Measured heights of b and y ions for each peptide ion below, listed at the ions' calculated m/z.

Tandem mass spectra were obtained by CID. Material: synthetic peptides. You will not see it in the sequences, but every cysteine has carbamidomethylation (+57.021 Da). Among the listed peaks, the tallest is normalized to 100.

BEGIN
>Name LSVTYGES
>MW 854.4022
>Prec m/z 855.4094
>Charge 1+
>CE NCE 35
|| ProductMz || Relative || ion ||
|| 750.367 || 100 || b7 ||
|| 556.225 || 71 || y5 ||
|| 455.177 || 61 || y4 ||
|| 564.303 || 49 || b5 ||
|| 655.293 || 33 || y6 ||
|| 621.324 || 22 || b6 ||
|| 300.192 || 10 || b3 ||
|| 401.239 || 8 || b4 ||
|| 292.114 || 4 || y3 ||
END

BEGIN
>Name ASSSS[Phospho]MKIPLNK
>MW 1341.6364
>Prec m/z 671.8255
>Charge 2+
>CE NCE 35
|| ProductMz || Relative || ion ||
|| 471.293 || 100 || y4 ||
|| 872.358 || 49 || b8 ||
|| 592.791 || 21 || y10^2+ ||
|| 584.377 || 19 || y5 ||
|| 500.139 || 11 || b5 ||
|| 541.751 || 9 || b10^2+ ||
|| 636.307 || 9 || y11^2+ ||
|| 759.274 || 9 || b7 ||
|| 843.512 || 9 || y7 ||
|| 712.472 || 8 || y6 ||
|| 1082.495 || 8 || b10 ||
|| 261.156 || 6 || y2 ||
|| 549.275 || 6 || y9^2+ ||
|| 374.240 || 4 || y3 ||
|| 598.773 || 4 || b11^2+ ||
|| 631.179 || 4 || b6 ||
|| 1196.538 || 4 || b11 ||
|| 333.140 || 2 || b4 ||
|| 436.683 || 2 || b8^2+ ||
|| 485.209 || 2 || b9^2+ ||
|| 505.759 || 2 || y8^2+ ||
|| 969.411 || 2 || b9 ||
|| 246.108 || 1 || b3 ||
|| 356.739 || 1 || y6^2+ ||
|| 422.260 || 1 || y7^2+ ||
|| 1010.510 || 1 || y8 ||
END

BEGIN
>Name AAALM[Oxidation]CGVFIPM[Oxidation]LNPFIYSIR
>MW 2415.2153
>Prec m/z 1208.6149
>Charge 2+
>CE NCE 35
|| ProductMz || Relative || ion ||
|| 1366.719 || 100 || y11 ||
|| 1050.511 || 41 || b10 ||
|| 895.504 || 13 || y7 ||
|| 937.427 || 12 || b9 ||
|| 1479.803 || 11 || y12 ||
|| 1626.871 || 11 || y13 ||
|| 1009.547 || 7 || y8 ||
|| 790.359 || 6 || b8 ||
|| 538.298 || 5 || y4 ||
|| 1521.726 || 4 || b14 ||
|| 1122.631 || 2 || y9 ||
|| 1407.683 || 2 || b13 ||
|| 1782.961 || 2 || y15 ||
|| 1878.932 || 2 || b17 ||
|| 375.235 || 1 || y3 ||
|| 651.382 || 1 || y5 ||
|| 1045.517 || 1 || y17^2+ ||
|| 1137.578 || 1 || y19^2+ ||
|| 1147.564 || 1 || b11 ||
|| 1294.599 || 1 || b12 ||
END

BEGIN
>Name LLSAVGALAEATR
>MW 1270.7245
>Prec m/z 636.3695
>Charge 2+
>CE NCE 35
|| ProductMz || Relative || ion ||
|| 788.426 || 100 || y8 ||
|| 547.283 || 41 || y5 ||
|| 1045.564 || 28 || y11 ||
|| 476.246 || 26 || y4 ||
|| 484.313 || 24 || b5 ||
|| 660.367 || 23 || y6 ||
|| 887.495 || 22 || y9 ||
|| 731.405 || 16 || y7 ||
|| 725.456 || 15 || b8 ||
|| 796.493 || 14 || b9 ||
|| 612.372 || 11 || b7 ||
|| 347.204 || 9 || y3 ||
|| 523.285 || 9 || y11^2+ ||
|| 996.572 || 8 || b11 ||
|| 276.167 || 7 || y2 ||
|| 541.334 || 6 || b6 ||
|| 925.535 || 6 || b10 ||
|| 958.532 || 6 || y10 ||
|| 227.175 || 4 || b2 ||
|| 385.245 || 4 || b4 ||
|| 1097.620 || 4 || b12 ||
|| 314.207 || 2 || b3 ||
|| 579.828 || 2 || y12^2+ ||
|| 444.251 || 1 || y9^2+ ||
END